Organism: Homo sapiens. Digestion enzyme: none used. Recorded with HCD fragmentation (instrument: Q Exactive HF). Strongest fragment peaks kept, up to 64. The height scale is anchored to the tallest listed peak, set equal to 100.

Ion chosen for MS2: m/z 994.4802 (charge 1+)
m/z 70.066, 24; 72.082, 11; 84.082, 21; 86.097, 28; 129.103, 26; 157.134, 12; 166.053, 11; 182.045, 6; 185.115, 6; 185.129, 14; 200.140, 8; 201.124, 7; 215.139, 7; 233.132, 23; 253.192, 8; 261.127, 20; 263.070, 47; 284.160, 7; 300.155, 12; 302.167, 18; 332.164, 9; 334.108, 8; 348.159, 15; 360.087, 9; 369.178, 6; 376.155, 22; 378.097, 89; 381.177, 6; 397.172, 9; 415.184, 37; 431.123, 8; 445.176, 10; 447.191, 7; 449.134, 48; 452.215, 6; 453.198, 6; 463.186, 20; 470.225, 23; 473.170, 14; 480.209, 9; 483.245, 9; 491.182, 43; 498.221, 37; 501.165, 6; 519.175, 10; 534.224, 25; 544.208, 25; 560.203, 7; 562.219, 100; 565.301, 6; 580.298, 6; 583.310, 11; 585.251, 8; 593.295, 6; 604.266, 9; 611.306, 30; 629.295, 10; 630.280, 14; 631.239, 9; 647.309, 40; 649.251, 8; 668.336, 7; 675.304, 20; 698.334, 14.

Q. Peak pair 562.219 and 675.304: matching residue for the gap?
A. Measured gap 113.085 versus residue mass 113.084: a match to leucine or isoleucine (L/I).

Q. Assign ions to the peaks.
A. 580.298 y(5); 185.129 b(2); 300.155 b(3); 415.184 b(4); 562.219 b(5); 675.304 b(6); 215.139 y(2)-H2O; 397.172 b(4)-H2O; 498.221 b(5)-CH4SO; 544.208 b(5)-H2O; 611.306 b(6)-CH4SO; 698.334 b(7)-CH4SO; 157.134 a(2); 534.224 a(5); 647.309 a(6); 348.159 M[Oxidation]IS internal; 376.155 DM[Oxidation]I internal; 378.097 DDM[Oxidation] internal; 463.186 DM[Oxidation]IS internal; 491.182 LDDM[Oxidation] internal; 86.097 L/I immonium

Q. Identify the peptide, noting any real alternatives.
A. ALDDM[Oxidation]ISTL
Estimated confidence: 0.99